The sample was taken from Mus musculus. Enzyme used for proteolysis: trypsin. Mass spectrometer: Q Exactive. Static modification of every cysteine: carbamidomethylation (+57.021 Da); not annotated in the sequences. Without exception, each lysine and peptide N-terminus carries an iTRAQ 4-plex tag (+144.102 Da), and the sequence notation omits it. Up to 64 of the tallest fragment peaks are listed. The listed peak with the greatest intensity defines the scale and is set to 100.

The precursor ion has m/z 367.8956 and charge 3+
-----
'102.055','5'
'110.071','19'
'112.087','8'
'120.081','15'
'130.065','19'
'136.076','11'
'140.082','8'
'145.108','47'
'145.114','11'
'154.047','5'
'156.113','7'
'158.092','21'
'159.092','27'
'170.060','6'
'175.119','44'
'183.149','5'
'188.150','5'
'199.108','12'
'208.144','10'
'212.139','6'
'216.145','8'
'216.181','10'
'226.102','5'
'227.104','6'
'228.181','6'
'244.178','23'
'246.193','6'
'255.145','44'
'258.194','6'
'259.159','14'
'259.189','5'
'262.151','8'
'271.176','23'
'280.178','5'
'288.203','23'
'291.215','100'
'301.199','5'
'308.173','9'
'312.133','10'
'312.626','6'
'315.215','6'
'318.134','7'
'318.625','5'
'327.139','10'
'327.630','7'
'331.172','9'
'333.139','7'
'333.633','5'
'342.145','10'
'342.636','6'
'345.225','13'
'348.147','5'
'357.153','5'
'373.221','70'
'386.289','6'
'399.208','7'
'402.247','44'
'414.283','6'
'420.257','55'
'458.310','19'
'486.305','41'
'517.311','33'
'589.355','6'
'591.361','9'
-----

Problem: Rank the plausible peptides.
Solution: VELVPEK - good

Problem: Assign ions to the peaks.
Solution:
ion	m/z
y1	291.215
y2	420.257
y3	517.311
y3 2+	259.159
b1	244.178
b2	373.221
b3	486.305
y2-H2O	402.247
a1	216.181
a2	345.225
a3	458.310
int(PE-CO)	199.108
int(PE)	227.104
Imm-E	102.055
intact tag	145.108